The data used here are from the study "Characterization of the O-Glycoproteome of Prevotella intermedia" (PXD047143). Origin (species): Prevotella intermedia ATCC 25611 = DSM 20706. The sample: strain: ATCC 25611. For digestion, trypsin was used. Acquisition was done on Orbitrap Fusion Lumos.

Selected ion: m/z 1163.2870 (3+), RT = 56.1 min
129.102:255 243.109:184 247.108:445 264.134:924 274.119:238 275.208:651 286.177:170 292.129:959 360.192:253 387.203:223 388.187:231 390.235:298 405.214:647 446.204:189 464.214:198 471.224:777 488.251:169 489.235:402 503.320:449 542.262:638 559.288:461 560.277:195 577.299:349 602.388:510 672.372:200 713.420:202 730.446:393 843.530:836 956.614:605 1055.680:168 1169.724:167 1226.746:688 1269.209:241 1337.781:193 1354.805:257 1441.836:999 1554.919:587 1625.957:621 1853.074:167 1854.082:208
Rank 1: QYITAIM[+15.9949]NGEVN[+0.9840]GVQNLALSQGNVILQVLDKK (70%) / QYITAIM[+15.9949]N[+0.9840]GEVNGVQNLALSQGNVILQVLDKK (10%) / QYITAIM[+15.9949]NGEVNGVQN[+0.9840]LALSQGNVILQVLDKK (5%)
These differ only in where the modification sits.
Precursor neutral mass: 3486.839 Da
Peak annotations (top candidate): {"275.208": "y2", "390.235": "y3", "503.320": "y4", "602.388": "y5", "730.446": "y6", "843.530": "y7", "956.614": "y8", "1055.680": "y9", "1169.724": "y10", "1226.746": "y11", "1354.805": "y12", "1441.836": "y13", "1554.919": "y14", "1625.957": "y15", "1853.074": "y17", "1269.209": "y24++", "292.129": "b2", "405.214": "b3", "577.299": "b5", "129.102": "y1-H2O", "713.420": "y6-NH3", "1337.781": "y12-NH3", "274.119": "b2-H2O", "387.203": "b3-H2O", "388.187": "b3-NH3", "488.251": "b4-H2O", "489.235": "b4-NH3", "559.288": "b5-H2O", "560.277": "b5-NH3", "672.372": "b6-H2O", "264.134": "a2", "243.109": "int(QN)", "286.177": "int(ITA)", "446.204": "int(AIM[+15.9949]N)", "1854.082": "y17 iso1"}